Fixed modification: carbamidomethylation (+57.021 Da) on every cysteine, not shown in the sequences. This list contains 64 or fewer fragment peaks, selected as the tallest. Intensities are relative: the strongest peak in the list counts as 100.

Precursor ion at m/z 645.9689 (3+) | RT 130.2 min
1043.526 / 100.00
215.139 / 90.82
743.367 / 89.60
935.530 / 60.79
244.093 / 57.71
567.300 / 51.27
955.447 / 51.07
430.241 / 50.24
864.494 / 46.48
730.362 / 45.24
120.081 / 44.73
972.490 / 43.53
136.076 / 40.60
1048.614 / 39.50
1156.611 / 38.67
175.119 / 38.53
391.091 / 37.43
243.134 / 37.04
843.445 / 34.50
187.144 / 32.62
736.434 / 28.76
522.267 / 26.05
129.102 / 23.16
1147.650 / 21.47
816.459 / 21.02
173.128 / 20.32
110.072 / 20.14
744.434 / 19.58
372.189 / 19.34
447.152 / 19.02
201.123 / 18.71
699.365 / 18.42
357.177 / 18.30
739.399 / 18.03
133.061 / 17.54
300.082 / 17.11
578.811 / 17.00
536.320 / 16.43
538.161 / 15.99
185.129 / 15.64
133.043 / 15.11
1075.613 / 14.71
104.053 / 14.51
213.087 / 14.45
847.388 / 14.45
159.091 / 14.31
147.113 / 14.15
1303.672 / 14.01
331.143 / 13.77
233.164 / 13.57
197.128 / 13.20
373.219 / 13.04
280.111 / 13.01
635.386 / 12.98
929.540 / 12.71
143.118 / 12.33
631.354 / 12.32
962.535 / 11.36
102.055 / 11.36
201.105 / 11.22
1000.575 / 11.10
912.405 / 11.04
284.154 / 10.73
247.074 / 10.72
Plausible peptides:
- IEEDCFVAELYHGPTR	confident
Calculated monoisotopic mass: 1934.8833 Da
Share of listed intensity explained: 40%
Backbone bonds with an ion: 9 of 15
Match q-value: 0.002
Order taken from the database: I1-E2, E3-V7, P14-T15
Explained peaks:
y1: 175.119
y3: 373.219
y4: 430.241
y5: 567.300
y5^2: 284.154
y6: 730.362
y7: 843.445
y8: 972.490
y9: 1043.526
y9^2: 522.267
y14^2: 847.388
b2: 243.134
a2: 215.139
immonium E: 102.055
immonium H: 110.072
immonium F: 120.081
immonium C(cam): 133.043
immonium Y: 136.076

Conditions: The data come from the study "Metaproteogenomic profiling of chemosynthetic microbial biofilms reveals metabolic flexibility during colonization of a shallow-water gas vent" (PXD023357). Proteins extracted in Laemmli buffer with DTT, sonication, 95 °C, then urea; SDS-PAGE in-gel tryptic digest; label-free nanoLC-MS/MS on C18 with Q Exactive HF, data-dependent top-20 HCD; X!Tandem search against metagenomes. The sample: organism: microbial mat metagenome (Epsilon- and Gammaproteobacteria); material: filamentous microbial biofilm; setting: shallow-water marine gas vent, about 3 m depth; extract: total protein, Laemmli buffer and urea, in-gel trypsin digest; method: label-free nanoLC-MS/MS, C18, Q Exactive HF, data-dependent acquisition. Enzyme used for proteolysis: trypsin.